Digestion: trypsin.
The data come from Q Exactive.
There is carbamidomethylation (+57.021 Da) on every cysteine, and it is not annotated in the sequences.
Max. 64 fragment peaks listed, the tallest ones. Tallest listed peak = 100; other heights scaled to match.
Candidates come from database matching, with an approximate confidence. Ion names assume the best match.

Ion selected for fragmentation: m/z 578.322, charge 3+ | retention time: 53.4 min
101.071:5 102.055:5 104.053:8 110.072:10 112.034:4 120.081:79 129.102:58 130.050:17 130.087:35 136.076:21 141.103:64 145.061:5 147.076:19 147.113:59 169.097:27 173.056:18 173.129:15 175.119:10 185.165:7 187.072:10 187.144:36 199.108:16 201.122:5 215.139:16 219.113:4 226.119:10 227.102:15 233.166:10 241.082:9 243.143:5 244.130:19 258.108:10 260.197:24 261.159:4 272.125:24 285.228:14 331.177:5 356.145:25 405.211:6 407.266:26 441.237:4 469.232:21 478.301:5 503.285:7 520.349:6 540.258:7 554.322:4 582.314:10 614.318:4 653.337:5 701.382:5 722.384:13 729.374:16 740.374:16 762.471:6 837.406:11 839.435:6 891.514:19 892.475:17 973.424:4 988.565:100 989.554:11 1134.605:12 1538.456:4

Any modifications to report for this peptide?
Nope.

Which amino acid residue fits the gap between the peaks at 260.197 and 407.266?
Observed difference: 147.069. Matching residue: phenylalanine (F). Residue mass: 147.068.

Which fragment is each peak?
147.11 = y1 +K | 260.20 = y2 +I | 407.27 = y3 +F | 478.30 = y4 +A | 892.48 = y8 | 173.06 = b2 +DG | 272.13 = b3 +V | 129.10 = y1-H2O | 130.09 = y1-NH3 | 145.06 = a2 | 244.13 = a3 | 102.06 = immonium E | 120.08 = immonium F

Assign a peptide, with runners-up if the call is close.
DGVLTINKDEAVAFIK 0.99

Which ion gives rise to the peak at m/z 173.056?
m/z 173.056 is due to b2, that is, the first 2 residues (DG), charge 1+.

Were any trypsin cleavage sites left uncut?
Count: 1. Location: after K8.